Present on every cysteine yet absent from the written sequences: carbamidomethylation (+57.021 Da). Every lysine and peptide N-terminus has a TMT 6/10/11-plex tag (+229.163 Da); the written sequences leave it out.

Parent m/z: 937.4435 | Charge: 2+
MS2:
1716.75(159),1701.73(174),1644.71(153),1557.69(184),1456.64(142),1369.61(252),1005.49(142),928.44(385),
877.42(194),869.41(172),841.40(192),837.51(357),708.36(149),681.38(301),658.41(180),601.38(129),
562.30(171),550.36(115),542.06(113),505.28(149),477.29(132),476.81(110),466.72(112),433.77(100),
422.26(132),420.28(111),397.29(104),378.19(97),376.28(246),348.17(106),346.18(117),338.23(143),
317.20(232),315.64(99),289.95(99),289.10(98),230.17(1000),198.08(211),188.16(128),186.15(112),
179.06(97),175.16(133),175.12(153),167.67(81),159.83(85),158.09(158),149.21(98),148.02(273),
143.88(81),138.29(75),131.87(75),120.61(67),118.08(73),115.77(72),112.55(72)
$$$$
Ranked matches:
- STSGFCQGGGVGGFGGGR [90%]
Modified residues: only the fixed ones
Formula: C75[13C]4H121N24[15N]O26S
Calculated mass: 1872.8740 Da
Bonds covered: 8 of 17
Precursor neutral mass: 1872.872 Da
Order not fixed by the main ion series: F5-C6, G8-F14
Assigned peaks: 158.09 (y1-17), 175.12 (y1), 230.17 (cleaved tag), 317.20 (b1), 346.18 (y4), 477.29 (a3), 505.28 (b3), 562.30 (b4), 841.40 (a6), 869.41 (b6), 877.42 (y11), 928.44 (parent-18(2+)), 1005.49 (y12), 1369.61 (y15), 1456.64 (y16), 1557.69 (y17)

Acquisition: Source species: Mus musculus. The sample: strain: C57BL/6J; genotype: wild type. The digesting enzyme was trypsin. Tandem mass spectra were obtained on Orbitrap Fusion Lumos.